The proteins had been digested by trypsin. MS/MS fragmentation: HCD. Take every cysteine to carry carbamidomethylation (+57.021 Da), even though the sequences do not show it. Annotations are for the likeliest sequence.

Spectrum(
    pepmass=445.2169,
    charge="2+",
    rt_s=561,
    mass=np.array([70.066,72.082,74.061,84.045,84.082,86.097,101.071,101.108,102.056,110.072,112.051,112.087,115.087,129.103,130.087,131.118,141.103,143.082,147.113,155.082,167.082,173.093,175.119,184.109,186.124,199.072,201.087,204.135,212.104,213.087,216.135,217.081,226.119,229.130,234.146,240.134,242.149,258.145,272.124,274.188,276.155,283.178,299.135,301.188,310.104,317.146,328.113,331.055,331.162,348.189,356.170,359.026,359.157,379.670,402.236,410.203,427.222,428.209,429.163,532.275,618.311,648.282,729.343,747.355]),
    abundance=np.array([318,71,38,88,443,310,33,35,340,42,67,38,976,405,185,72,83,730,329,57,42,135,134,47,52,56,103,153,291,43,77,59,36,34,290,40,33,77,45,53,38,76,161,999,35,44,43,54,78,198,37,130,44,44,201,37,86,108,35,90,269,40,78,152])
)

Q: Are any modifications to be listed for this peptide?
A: None.

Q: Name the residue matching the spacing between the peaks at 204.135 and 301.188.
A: The two peaks differ by 97.053; this matches proline (P), residue mass 97.053.

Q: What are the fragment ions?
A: 301.19: y3, 115.09: a2, 143.08: b2, 84.08: immonium K-NH3, 129.10: y1-H2O, 102.06: immonium E, 147.11: y1, 70.07: immonium P, 618.31: y6, 402.24: y4, 130.09: y1-NH3, 204.14: y2, 747.36: y7, 173.09: internal-AE-CO, 201.09: internal-AE, 84.05: immonium E-H2O, 729.34: y7-H2O, 331.16: a4, 283.18: y3-H2O, 217.08: internal-ES, 155.08: internal-PG, 199.07: internal-ES-H2O, 186.12: y2-H2O, 272.12: b3, 359.16: b4, 74.06: immonium T, 101.11: immonium K

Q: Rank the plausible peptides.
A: AAESETPGK
Confidence: very high